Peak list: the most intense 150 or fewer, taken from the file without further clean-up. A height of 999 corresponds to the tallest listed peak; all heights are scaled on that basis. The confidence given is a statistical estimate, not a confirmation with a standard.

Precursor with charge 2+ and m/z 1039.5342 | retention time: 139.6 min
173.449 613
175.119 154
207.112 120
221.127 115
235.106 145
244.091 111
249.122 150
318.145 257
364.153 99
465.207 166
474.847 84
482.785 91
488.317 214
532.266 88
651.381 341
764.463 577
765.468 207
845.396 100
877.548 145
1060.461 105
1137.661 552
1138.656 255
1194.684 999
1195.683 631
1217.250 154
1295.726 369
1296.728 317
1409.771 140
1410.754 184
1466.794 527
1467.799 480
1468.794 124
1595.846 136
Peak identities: 175.12 y1, 488.32 y4, 651.38 y5, 764.46 y6, 877.55 y7, 1137.66 y9, 1194.68 y10, 1295.73 y11, 1409.77 y12, 1466.79 y13, 1595.85 y14, 249.12 b2, 318.15 b3-H2O, 465.21 b4-H2O, 221.13 a2, 207.11 internal SF-CO, 235.11 internal SF, 765.47 y6 isotope, 1138.66 y9 isotope, 1195.68 y10 isotope, 1296.73 y11 isotope, 1467.80 y13 isotope, 1468.79 y13 2nd isotope
Call: FTSFEGNTGPYILYTIVR - 99%
Mass error: +0.9 ppm
Bonds covered: 12 of 17
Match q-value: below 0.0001
Taxon: Enterocloster citroniae
Order not fixed by the main ion series: F1-T2, S3-F4, P10-Y11, T15-V17

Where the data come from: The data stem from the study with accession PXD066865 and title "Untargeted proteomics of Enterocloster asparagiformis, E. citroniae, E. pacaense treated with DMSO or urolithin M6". Protein cleavage by trypsin. Run on Orbitrap Fusion.